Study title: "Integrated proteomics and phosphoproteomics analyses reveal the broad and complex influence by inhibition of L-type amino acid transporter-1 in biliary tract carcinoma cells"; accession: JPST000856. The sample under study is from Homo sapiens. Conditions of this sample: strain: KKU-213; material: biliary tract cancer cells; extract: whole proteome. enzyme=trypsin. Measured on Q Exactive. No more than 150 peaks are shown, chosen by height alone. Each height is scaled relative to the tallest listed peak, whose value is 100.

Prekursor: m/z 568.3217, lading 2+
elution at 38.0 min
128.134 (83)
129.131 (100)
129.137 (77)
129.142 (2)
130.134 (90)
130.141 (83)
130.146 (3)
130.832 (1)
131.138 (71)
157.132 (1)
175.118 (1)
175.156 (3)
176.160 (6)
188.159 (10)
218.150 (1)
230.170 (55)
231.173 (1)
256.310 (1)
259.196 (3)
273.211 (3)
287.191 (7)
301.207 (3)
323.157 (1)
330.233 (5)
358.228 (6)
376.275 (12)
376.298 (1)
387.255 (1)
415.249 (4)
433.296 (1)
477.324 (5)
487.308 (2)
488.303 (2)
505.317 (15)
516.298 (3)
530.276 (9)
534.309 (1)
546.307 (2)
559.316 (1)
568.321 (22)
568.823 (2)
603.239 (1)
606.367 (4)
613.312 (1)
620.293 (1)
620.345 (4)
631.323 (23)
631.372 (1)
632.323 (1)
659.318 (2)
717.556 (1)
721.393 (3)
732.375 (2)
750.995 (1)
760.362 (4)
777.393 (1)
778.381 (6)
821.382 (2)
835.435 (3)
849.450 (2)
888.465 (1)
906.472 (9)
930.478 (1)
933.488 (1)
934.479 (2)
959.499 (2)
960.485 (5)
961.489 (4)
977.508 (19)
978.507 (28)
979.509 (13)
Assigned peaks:
reporter: 128.134
reporter: 129.131
reporter: 129.137
reporter: 129.142
reporter: 130.134
reporter: 130.141
reporter: 130.146
reporter: 131.138
intact tag: 230.170
intact tag isotope: 231.173
a1+: 259.196
b1+: 287.191
a2+: 330.233
b2+: 358.228
y1+: 376.275
a3+: 387.255
b3+: 415.249
y2-H2O+: 487.308
a4+: 488.303
y2+: 505.317
b4+: 516.298
parent-H2O++: 559.316
parent++: 568.321
parent++ isotope: 568.823
b5-H2O+: 613.312
y3+: 620.345
b5+: 631.323
b5+ isotope: 632.323
y4+: 721.393
a6+: 732.375
b6+: 760.362
y6+: 849.450
Hits:
1) [+229.1629]-GAGTDEK[+229.1629]: 0.80
2) another sequence or form: 0.20